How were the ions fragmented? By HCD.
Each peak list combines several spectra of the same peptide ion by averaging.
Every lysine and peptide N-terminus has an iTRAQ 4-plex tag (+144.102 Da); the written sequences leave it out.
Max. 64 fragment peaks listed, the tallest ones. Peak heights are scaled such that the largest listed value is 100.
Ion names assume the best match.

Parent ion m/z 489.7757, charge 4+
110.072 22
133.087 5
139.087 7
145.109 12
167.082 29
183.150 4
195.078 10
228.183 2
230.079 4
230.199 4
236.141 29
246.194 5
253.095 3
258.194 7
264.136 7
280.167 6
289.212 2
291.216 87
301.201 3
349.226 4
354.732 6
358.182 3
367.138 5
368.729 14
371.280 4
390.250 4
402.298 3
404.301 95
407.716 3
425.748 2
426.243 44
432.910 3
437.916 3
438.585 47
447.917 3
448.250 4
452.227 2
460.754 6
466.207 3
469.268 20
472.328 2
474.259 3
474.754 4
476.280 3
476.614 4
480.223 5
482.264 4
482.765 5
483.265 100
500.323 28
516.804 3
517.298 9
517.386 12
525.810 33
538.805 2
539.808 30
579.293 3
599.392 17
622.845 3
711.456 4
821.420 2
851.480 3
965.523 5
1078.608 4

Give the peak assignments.
110.072	imm. H
145.109	cleaved tag
230.079	int. DN
230.199	a1
253.095	int. HD
258.194	b1
291.216	y1
367.138	int. HDN
368.729	b5(2+)
371.280	b2
404.301	y2
426.243	b6(2+)
466.207	int. VHDN
472.328	a3
474.259	b7-H2O(2+)
474.754	b7-NH3(2+)
480.223	int. HDNI
483.265	b7(2+)
500.323	b3
517.386	y3
539.808	b8(2+)
599.392	b4
622.845	b10-H3PO4(2+)
851.480	b6
965.523	b7
1078.608	b8

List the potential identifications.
{"IIEVHDNIPS[+79.9663]PIIK": "confident"}

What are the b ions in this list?
b1, b2, b3, b4, b5, b6, b7 and b8.

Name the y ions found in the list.
y1, y2 and y3.

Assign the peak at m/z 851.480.
The signal at m/z 851.480 corresponds to b6, namely the first 6 residues (IIEVHD), charge 1+.